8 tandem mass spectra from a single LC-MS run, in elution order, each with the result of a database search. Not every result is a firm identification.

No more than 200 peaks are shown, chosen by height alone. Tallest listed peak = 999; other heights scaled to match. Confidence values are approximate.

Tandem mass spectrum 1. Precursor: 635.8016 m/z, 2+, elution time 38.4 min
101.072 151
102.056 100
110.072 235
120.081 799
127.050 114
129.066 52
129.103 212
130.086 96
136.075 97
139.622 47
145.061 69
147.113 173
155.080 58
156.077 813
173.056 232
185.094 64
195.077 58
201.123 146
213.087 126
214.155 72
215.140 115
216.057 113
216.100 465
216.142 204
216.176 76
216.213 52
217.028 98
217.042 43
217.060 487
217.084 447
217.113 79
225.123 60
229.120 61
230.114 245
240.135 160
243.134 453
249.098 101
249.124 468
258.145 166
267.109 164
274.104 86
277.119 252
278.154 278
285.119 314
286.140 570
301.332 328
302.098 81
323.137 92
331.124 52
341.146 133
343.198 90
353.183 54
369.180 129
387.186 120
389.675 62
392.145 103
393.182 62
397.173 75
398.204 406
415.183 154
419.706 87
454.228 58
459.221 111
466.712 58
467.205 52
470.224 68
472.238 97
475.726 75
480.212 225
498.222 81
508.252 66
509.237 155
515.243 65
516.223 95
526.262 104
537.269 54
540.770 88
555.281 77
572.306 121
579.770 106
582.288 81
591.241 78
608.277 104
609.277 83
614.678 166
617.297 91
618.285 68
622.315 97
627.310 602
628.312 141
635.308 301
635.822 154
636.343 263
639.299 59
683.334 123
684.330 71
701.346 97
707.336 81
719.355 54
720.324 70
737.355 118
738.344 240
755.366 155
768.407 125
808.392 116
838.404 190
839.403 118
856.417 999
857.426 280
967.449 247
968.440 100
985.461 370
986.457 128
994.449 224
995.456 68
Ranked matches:
1. GDLETQTQLEH (99%)
Annotation: imm. Q = 101.072 | imm. E = 102.056 | imm. H = 110.072 | a2 = 145.061 | y1 = 156.077 | b2 = 173.056 | int(DL-CO) = 201.123 | int(LE-CO) = 215.140 | int(LE-H2O) = 225.123 | int(DL) = 229.120 | int(TQ) = 230.114 | int(LE) = 243.134 | a3 = 258.145 | y2-H2O = 267.109 | y2 = 285.119 | b3 = 286.140 | int(TQL) = 343.198 | y6-H2O²⁺ = 369.180 | a4 = 387.186 | b4-H2O = 397.173 | y3 = 398.204 | b4 = 415.183 | y7-H2O²⁺ = 419.706 | int(TQTQ) = 459.221 | int(LETQ) = 472.238 | b5-H2O = 498.222 | y4-H2O = 508.252 | y4-NH3 = 509.237 | y4 = 526.262 | y9-H2O²⁺ = 540.770 | y5 = 627.310 | y5 iso1 = 628.312 | y6-H2O = 737.355 | y6-NH3 = 738.344 | y6 = 755.366 | y7-H2O = 838.404 | y7-H2O iso1 = 839.403 | y7 = 856.417 | y7 iso1 = 857.426 | y8-H2O = 967.449 | y8-NH3 = 968.440 | y8 = 985.461 | y8 iso1 = 986.457

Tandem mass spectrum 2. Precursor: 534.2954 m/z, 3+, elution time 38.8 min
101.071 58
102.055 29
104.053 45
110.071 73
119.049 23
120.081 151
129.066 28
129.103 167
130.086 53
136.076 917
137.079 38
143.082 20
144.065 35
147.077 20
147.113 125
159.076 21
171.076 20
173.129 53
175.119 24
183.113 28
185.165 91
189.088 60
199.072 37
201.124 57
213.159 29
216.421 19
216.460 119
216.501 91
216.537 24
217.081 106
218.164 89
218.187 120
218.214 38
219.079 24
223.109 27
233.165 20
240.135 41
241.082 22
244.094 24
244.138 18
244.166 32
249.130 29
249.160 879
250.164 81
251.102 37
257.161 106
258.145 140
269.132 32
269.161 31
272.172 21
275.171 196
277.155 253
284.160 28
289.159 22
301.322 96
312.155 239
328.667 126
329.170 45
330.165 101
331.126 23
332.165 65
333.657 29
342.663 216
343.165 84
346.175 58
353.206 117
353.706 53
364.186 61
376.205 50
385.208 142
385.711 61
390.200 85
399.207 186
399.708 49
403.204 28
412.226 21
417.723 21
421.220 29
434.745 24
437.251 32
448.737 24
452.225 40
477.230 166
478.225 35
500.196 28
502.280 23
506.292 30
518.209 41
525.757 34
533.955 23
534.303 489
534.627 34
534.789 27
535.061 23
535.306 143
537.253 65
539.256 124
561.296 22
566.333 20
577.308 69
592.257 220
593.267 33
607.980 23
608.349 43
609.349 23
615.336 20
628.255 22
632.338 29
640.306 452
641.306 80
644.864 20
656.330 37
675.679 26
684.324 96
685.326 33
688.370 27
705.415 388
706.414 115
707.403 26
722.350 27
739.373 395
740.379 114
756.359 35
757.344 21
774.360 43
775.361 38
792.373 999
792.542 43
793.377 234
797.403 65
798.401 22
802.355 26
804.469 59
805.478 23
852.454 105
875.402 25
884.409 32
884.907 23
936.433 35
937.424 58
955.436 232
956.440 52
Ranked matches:
1. QN[Deamidated]RHFIVPASRFK (98%)
Annotation: a1 = 101.071 | imm. H = 110.071 | imm. F = 120.081 | y1-H2O = 129.103 | y1-NH3 = 130.086 | y1 = 147.113 | b2 = 244.094 | b4²⁺ = 269.132 | y4²⁺ = 269.161 | y2-NH3 = 277.155 | b5-H2O²⁺ = 333.657 | b5²⁺ = 342.663 | b5²⁺ iso1 = 343.165 | y6²⁺ = 353.206 | y6²⁺ iso1 = 353.706 | b6-H2O²⁺ = 390.200 | b6²⁺ = 399.207 | b6²⁺ iso1 = 399.708 | b7²⁺ = 448.737 | b4 = 537.253 | y5 = 608.349 | y5 iso1 = 609.349 | a5 = 656.330 | b5 = 684.324 | b5 iso1 = 685.326 | y6-NH3 = 688.370 | y6 = 705.415 | y6 iso1 = 706.414 | b6 = 797.403 | b6 iso1 = 798.401 | y7 = 804.469 | y7 iso1 = 805.478

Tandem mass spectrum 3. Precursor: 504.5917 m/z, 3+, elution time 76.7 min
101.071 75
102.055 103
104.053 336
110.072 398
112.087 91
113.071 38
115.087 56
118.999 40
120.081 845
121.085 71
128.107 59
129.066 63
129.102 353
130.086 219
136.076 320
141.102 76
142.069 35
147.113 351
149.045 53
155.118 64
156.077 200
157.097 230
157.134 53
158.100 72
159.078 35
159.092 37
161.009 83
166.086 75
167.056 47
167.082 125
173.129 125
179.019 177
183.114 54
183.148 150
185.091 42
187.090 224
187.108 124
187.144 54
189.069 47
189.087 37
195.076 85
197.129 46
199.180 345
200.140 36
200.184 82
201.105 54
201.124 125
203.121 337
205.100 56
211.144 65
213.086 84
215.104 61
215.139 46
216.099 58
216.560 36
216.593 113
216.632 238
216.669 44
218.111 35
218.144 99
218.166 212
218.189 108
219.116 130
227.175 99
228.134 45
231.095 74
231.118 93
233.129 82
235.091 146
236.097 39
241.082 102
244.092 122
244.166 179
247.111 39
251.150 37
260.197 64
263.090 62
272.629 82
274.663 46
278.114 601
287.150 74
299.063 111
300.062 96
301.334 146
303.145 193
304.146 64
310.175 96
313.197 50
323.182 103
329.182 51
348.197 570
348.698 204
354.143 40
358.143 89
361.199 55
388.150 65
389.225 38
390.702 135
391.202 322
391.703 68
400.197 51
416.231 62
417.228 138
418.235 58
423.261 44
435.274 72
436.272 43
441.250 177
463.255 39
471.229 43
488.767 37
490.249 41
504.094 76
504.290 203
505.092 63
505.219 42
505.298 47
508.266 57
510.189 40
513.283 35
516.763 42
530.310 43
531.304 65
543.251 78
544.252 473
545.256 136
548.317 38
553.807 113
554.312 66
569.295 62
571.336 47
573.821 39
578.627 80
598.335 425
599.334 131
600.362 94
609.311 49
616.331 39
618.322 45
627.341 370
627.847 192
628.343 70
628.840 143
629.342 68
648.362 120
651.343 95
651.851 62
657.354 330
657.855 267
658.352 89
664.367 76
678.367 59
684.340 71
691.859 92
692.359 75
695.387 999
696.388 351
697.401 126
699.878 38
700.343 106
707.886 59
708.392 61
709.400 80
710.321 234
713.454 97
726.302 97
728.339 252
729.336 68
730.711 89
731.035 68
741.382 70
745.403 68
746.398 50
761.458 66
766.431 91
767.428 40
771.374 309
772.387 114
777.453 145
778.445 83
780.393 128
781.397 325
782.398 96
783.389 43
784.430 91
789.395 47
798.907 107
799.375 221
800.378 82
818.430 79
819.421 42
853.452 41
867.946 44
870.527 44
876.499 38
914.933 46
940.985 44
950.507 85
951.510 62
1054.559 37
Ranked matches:
1. EEFRPSAPYRIF (99%)
Annotation: a1 = 102.055 | imm. R-NH3 = 112.087 | imm. F = 120.081 | imm. F iso1 = 121.085 | imm. Y = 136.076 | y1 = 166.086 | a2 = 231.095 | b2-H2O = 241.082 | b4-H2O²⁺ = 272.629 | y5²⁺ = 348.197 | y5²⁺ iso1 = 348.698 | b3-H2O = 388.150 | y3 = 435.274 | int(PYRI) = 530.310 | b4-H2O = 544.252 | b4-H2O iso1 = 545.256 | y9²⁺ = 553.807 | y9²⁺ iso1 = 554.312 | y4 = 598.335 | y4 iso1 = 599.334 | y10²⁺ = 627.341 | y10²⁺ iso1 = 627.847 | y10²⁺ iso2 = 628.343 | y5-NH3 = 678.367 | y11²⁺ = 691.859 | y11²⁺ iso1 = 692.359 | y5 = 695.387 | y5 iso1 = 696.388 | b6-H2O = 728.339 | b6-H2O iso1 = 729.336 | y6 = 766.431 | y6 iso1 = 767.428 | b7-H2O = 799.375 | b7-H2O iso1 = 800.378 | y7 = 853.452 | y8 = 950.507 | y8 iso1 = 951.510

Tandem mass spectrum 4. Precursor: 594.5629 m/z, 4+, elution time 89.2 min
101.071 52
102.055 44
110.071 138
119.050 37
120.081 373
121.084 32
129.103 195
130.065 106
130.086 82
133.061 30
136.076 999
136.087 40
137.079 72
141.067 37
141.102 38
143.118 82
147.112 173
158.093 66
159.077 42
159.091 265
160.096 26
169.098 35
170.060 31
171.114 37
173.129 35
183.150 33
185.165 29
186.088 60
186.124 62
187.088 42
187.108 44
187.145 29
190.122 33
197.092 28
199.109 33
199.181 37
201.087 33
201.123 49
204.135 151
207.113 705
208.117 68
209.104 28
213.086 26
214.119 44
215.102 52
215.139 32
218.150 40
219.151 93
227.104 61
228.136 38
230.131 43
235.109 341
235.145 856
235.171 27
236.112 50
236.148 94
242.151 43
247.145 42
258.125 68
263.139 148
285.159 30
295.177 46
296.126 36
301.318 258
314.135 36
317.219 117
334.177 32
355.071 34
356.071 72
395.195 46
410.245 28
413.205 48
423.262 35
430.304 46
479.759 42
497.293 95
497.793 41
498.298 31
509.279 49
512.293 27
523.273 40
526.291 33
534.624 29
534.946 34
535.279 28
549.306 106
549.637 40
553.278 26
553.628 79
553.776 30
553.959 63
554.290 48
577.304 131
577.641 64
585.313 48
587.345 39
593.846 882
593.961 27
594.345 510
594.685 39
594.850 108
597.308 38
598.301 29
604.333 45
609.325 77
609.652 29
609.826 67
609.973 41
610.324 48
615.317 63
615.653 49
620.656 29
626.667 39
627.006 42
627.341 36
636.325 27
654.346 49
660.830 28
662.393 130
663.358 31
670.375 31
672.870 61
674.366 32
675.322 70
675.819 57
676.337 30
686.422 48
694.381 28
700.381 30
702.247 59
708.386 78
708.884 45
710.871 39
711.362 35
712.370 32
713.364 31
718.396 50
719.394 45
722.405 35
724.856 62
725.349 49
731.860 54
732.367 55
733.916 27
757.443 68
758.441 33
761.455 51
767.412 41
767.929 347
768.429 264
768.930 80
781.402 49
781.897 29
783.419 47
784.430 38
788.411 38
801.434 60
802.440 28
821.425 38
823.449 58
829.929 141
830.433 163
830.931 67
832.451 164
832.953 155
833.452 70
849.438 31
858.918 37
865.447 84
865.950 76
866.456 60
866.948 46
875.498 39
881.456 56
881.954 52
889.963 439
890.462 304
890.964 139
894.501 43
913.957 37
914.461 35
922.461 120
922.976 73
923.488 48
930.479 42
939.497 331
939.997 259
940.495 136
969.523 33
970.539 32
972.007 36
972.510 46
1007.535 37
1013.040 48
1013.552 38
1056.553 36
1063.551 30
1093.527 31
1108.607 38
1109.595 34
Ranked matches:
1. YVSFVDEPHIRMVDQQLLGK with an M+1 precursor (99%)
Annotation: imm. Q = 101.071 | imm. E = 102.055 | imm. H = 110.071 | imm. F = 120.081 | imm. F iso1 = 121.084 | y1-H2O = 129.103 | y1-NH3 = 130.086 | imm. Y = 136.076 | imm. Y iso1 = 137.079 | int(LG-CO) = 143.118 | y1 = 147.112 | int(LG) = 171.114 | y2-H2O = 186.124 | y2-NH3 = 187.108 | int(EP-CO) = 199.109 | y2 = 204.135 | int(SF-CO) = 207.113 | int(SF-CO) iso1 = 208.117 | int(VD) = 215.102 | int(FV-CO) = 219.151 | int(EP) = 227.104 | int(SF) = 235.109 | a2 = 235.145 | int(SF) iso1 = 236.112 | a2 iso1 = 236.148 | int(QL) = 242.151 | int(FV) = 247.145 | b2 = 263.139 | y3 = 317.219 | int(VSF) = 334.177 | y4 = 430.304 | y13³⁺ = 512.293 | y16³⁺ = 626.667 | y16³⁺ iso1 = 627.006 | y16³⁺ iso2 = 627.341 | y6 = 686.422 | y13²⁺ = 767.929 | y13²⁺ iso1 = 768.429 | y13²⁺ iso2 = 768.930 | y14-H2O²⁺ = 823.449 | y14²⁺ = 832.451 | y14²⁺ iso1 = 832.953 | y14²⁺ iso2 = 833.452 | y15-NH3²⁺ = 881.456 | y15-NH3²⁺ iso1 = 881.954 | y15²⁺ = 889.963 | y15²⁺ iso1 = 890.462 | y15²⁺ iso2 = 890.964 | y16²⁺ = 939.497 | y16²⁺ iso1 = 939.997 | y16²⁺ iso2 = 940.495 | y17²⁺ = 1013.040 | y18²⁺ = 1056.553

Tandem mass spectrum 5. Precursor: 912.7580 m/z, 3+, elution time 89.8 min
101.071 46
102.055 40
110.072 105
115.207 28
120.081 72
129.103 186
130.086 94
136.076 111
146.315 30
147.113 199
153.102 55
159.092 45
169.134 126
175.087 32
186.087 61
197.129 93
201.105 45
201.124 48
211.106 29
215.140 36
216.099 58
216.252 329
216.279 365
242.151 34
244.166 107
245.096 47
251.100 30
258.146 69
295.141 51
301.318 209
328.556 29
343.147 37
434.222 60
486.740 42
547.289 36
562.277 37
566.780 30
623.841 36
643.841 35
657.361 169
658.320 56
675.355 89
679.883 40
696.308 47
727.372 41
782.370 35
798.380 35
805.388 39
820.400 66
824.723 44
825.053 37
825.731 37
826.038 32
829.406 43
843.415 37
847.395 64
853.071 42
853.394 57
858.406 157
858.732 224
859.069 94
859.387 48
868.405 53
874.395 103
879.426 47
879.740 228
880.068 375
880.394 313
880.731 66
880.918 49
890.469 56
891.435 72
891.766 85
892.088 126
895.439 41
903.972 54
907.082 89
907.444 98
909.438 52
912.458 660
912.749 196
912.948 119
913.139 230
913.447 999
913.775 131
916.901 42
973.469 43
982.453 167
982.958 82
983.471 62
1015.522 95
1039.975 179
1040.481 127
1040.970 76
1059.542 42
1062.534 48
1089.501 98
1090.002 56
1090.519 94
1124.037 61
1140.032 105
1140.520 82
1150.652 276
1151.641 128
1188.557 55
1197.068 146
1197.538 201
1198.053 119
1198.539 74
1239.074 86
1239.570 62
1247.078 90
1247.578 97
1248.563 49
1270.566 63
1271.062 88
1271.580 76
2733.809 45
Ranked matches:
1. VPM[Oxidation]NTVDFGHVTEEW[Dioxidation]RDLQSAEK (25%)
Annotation: imm. Q = 101.071 | imm. E = 102.055 | imm. H = 110.072 | imm. F = 120.081 | y1-H2O = 129.103 | y1-NH3 = 130.086 | y1 = 147.113 | imm. W = 159.092 | a2 = 169.134 | b2 = 197.129 | y2-H2O = 258.146 | y4 = 434.222 | y5 = 562.277 | y6-H2O = 657.361 | b6 = 658.320 | y6 = 675.355 | parent-NH3³⁺ = 907.082 | parent³⁺ = 912.749 | y16-H2O²⁺ = 973.469 | y16²⁺ = 982.453 | y16²⁺ iso1 = 982.958 | y17²⁺ = 1039.975 | y17²⁺ iso1 = 1040.481 | y18²⁺ = 1089.501 | y18²⁺ iso1 = 1090.002 | y19²⁺ = 1140.032 | y20-NH3²⁺ = 1188.557 | y20²⁺ = 1197.068 | y21²⁺ = 1270.566 | y21²⁺ iso1 = 1271.062

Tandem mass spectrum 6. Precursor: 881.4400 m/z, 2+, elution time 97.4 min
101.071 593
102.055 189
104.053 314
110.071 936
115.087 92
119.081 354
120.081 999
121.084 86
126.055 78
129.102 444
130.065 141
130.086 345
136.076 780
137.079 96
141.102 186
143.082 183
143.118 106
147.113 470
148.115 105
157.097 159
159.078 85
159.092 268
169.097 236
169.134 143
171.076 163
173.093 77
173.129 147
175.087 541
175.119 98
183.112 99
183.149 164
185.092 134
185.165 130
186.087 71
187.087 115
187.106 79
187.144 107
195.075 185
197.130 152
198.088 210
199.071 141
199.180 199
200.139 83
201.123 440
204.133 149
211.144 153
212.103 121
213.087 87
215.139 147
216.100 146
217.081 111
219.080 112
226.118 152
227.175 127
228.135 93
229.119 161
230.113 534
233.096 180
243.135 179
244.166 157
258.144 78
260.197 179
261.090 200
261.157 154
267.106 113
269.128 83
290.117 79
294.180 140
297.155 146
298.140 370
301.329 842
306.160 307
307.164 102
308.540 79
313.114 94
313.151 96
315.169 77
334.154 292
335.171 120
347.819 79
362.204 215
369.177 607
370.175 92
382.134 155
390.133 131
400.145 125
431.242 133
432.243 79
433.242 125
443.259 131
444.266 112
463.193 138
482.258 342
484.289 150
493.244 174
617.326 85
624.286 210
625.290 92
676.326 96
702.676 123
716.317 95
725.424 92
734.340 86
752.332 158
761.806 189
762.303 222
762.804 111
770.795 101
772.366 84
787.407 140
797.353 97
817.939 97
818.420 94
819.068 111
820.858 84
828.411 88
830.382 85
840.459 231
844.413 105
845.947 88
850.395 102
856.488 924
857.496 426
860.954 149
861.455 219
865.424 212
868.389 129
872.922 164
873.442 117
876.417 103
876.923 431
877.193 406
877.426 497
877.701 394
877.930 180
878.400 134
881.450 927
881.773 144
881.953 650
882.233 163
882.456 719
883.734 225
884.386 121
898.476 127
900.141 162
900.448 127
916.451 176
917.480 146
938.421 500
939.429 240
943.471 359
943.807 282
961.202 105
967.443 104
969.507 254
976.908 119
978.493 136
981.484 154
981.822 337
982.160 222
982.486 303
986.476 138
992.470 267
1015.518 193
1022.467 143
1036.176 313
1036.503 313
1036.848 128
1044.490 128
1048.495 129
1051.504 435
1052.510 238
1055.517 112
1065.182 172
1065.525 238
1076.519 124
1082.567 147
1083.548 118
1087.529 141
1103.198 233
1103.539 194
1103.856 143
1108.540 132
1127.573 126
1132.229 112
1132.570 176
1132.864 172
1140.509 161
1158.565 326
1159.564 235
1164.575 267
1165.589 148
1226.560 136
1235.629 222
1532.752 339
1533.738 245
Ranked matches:
1. TQPAEAIIWQMGTGMK (95%)
Annotation: imm. Q = 101.071 | imm. E = 102.055 | imm. M = 104.053 | y1-H2O = 129.102 | y1-NH3 = 130.086 | y1 = 147.113 | y1 iso1 = 148.115 | imm. W = 159.092 | b2-H2O = 212.103 | b2-NH3 = 213.087 | b2 = 230.113 | y3 = 335.171 | y5 = 493.244 | y6 = 624.286 | y6 iso1 = 625.290 | y7-H2O = 734.340 | parent-NH3²⁺ = 872.922 | y8 = 938.421 | y8 iso1 = 939.429 | y9 = 1051.504 | y9 iso1 = 1052.510 | y11 = 1235.629 | y14 = 1532.752

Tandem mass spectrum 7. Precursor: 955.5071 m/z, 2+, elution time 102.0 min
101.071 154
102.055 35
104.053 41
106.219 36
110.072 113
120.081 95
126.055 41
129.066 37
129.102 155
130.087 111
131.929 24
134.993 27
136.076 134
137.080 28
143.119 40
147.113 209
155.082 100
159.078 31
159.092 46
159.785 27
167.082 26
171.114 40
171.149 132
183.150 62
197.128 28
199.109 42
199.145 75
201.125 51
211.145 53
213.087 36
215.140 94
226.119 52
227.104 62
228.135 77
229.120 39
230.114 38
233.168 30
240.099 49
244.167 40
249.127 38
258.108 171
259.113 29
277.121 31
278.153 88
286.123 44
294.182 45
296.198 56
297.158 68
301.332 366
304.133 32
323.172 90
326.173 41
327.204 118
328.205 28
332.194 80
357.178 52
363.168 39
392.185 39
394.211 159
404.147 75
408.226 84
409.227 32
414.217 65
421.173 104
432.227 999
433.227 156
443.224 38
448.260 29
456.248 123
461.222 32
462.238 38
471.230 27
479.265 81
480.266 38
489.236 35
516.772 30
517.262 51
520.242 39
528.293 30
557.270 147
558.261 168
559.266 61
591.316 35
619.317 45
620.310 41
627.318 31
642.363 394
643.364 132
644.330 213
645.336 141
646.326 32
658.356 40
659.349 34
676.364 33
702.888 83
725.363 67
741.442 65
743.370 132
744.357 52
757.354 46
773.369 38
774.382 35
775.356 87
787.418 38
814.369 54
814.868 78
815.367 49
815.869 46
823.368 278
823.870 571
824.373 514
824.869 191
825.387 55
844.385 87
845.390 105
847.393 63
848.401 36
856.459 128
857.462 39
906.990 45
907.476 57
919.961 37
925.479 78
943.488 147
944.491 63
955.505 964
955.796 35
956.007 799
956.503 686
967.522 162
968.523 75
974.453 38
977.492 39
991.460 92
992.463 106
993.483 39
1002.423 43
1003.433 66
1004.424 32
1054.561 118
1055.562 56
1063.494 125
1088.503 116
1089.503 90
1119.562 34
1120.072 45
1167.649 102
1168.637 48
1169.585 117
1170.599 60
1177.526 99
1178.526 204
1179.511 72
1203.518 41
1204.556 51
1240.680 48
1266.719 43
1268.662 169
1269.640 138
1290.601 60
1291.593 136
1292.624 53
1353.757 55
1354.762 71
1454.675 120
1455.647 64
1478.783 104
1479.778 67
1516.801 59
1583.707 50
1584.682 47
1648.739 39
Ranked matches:
1. PPQAYSVLSPEVPLPGMK (99%)
Annotation: imm. Q = 101.071 | imm. E = 102.055 | imm. M = 104.053 | y1-H2O = 129.102 | y1-NH3 = 130.087 | imm. Y = 136.076 | imm. Y iso1 = 137.080 | y1 = 147.113 | y2 = 278.153 | int(PGM) = 286.123 | int(PQA) = 297.158 | b3 = 323.172 | int(PEV) = 326.173 | int(QAY) = 363.168 | b4 = 394.211 | y4-H2O = 414.217 | y4 = 432.227 | y4 iso1 = 433.227 | y5-NH3 = 528.293 | b5 = 557.270 | y6 = 642.363 | y6 iso1 = 643.364 | b7-H2O = 725.363 | y7 = 741.442 | b7 = 743.370 | b8 = 856.459 | b8 iso1 = 857.462 | y17²⁺ = 906.990 | b9-H2O = 925.479 | b9 = 943.488 | b9 iso1 = 944.491 | parent²⁺ = 955.505 | parent²⁺ iso1 = 956.007 | parent²⁺ iso2 = 956.503 | y9 = 967.522 | y9 iso1 = 968.523 | y10 = 1054.561 | y10 iso1 = 1055.562 | y11 = 1167.649 | b11 = 1169.585 | y12 = 1266.719 | b12 = 1268.662 | y13 = 1353.757 | y13 iso1 = 1354.762 | b14 = 1478.783 | b14 iso1 = 1479.778 | y14 = 1516.801

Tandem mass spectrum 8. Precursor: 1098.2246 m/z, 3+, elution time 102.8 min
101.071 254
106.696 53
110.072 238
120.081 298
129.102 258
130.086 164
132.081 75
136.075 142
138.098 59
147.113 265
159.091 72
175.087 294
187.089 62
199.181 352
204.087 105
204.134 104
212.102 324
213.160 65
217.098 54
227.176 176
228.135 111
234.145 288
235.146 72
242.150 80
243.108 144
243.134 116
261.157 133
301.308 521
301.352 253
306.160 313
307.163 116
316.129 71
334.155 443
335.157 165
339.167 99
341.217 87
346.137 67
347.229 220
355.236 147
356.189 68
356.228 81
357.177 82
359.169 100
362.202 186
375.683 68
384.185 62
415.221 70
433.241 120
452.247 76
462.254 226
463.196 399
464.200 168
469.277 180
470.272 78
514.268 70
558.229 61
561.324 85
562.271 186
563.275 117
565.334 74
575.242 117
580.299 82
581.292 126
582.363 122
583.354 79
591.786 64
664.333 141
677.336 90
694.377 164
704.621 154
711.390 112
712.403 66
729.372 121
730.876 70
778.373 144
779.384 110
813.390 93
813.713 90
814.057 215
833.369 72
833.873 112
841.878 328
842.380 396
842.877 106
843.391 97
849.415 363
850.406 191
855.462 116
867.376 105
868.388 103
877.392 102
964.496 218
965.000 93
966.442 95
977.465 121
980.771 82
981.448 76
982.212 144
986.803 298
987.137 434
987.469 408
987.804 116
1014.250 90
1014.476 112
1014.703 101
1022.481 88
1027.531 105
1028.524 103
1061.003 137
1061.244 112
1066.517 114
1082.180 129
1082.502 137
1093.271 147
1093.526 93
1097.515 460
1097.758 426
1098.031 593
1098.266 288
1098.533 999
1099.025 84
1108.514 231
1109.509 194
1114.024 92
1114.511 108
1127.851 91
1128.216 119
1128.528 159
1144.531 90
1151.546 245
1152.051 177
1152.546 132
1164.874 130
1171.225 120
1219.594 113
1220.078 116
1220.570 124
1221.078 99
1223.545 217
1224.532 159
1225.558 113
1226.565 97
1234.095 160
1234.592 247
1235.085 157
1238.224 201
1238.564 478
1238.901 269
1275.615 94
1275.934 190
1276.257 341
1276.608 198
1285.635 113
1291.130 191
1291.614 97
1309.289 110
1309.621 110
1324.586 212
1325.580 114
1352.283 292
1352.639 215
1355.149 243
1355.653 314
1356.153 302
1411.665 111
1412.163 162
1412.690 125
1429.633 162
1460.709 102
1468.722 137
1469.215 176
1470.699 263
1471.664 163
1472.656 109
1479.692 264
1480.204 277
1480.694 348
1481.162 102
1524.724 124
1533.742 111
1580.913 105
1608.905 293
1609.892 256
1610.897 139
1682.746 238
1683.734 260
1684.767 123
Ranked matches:
1. LLQNLEILQRTQSAPNFTDMQANCVDISK with an M+2 precursor (99%)
Annotation: imm. Q = 101.071 | imm. F = 120.081 | y1-H2O = 129.102 | y1-NH3 = 130.086 | y1 = 147.113 | a2 = 199.181 | b2 = 227.176 | y2 = 234.145 | int(NLE-H2O) = 339.167 | y3 = 347.229 | b3 = 355.236 | int(NLE) = 357.177 | int(PNF) = 359.169 | int(QSAP) = 384.185 | int(VDIS) = 415.221 | b4-NH3 = 452.247 | y4 = 462.254 | b4 = 469.277 | y5 = 561.324 | b5-NH3 = 565.334 | b5 = 582.363 | y6 = 664.333 | b6-NH3 = 694.377 | y7 = 778.373 | y15-NH3²⁺ = 833.369 | y15-NH3²⁺ iso1 = 833.873 | y15²⁺ = 841.878 | y15²⁺ iso1 = 842.380 | y15²⁺ iso2 = 842.877 | y8 = 849.415 | y16²⁺ = 877.392 | y9 = 977.465 | y10 = 1108.514 | y10 iso1 = 1109.509 | y11 = 1223.545 | y22-NH3²⁺ = 1225.558 | y22²⁺ = 1234.095 | y22²⁺ iso1 = 1234.592 | y22²⁺ iso2 = 1235.085 | y12 = 1324.586 | y12 iso1 = 1325.580 | y24²⁺ = 1355.149 | y24²⁺ iso1 = 1355.653 | y24²⁺ iso2 = 1356.153 | y26²⁺ = 1468.722 | y26²⁺ iso1 = 1469.215 | y13 = 1471.664 | y13 iso1 = 1472.656 | a14 = 1580.913 | b14 = 1608.905 | y15 = 1682.746

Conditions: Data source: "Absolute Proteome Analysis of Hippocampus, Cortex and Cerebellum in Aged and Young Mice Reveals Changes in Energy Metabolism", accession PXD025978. Sample from Mus musculus. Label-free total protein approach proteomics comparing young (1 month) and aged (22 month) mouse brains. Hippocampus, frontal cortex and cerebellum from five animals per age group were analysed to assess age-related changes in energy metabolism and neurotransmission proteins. The sample: strain: C57BL/10J; extract: SDS lysate, MED FASP LysC and trypsin digest. Enzyme: trypsin. MS instrument: Q Exactive HF | fragmentation: HCD.